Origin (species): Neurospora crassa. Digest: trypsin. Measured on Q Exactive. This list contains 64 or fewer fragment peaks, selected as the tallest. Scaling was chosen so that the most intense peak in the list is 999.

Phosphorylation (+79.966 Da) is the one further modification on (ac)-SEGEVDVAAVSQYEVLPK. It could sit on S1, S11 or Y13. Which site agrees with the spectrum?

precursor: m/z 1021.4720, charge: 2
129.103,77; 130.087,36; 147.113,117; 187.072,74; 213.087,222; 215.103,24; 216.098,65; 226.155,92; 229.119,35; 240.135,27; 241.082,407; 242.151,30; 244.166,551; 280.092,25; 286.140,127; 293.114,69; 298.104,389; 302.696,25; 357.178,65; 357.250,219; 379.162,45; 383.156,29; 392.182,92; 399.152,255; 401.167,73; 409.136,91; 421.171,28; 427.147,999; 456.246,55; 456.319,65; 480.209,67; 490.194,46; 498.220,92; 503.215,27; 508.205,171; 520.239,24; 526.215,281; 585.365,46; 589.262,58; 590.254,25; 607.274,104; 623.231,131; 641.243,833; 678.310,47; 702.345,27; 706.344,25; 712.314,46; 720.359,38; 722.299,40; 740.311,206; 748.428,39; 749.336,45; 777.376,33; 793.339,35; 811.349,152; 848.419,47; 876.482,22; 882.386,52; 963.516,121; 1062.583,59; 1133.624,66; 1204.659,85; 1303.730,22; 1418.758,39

It is S1, and not S11, that fits y8 at 963.516, y10 at 1133.624 and y11 at 1204.659. Take y8 at 963.516, y10 at 1133.624 and y11 at 1204.659: this evidence fits S1 and not Y13. It sits on S1: (ac)-S(ph)EGEVDVAAVSQYEVLPK.

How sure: 99%
Fragment assignments: 129.103 y1-H2O, 130.087 y1-NH3, 147.113 y1, 187.072 internal-EG, 215.103 internal-VD, 216.098 internal-SQ, 226.155 y2-H2O, 229.119 internal-EV, 241.082 b2-H3PO4, 242.151 internal-VAA, 244.166 y2, 286.140 internal-GEV, 293.114 internal-YE, 298.104 b3-H3PO4, 357.178 internal-DVAA, 357.250 y3, 379.162 internal-SQY, 392.182 internal-YEV, 401.167 internal-GEVD, 421.171 internal-QYE, 427.147 b4-H3PO4, 456.319 y4, 508.205 internal-SQYE, 520.239 internal-QYEV, 526.215 b5-H3PO4, 585.365 y5, 641.243 b6-H3PO4, 740.311 b7-H3PO4, 748.428 y6, 811.349 b8-H3PO4, 876.482 y7, 882.386 b9-H3PO4, 963.516 y8, 1062.583 y9, 1133.624 y10, 1204.659 y11, 1303.730 y12, 1418.758 y13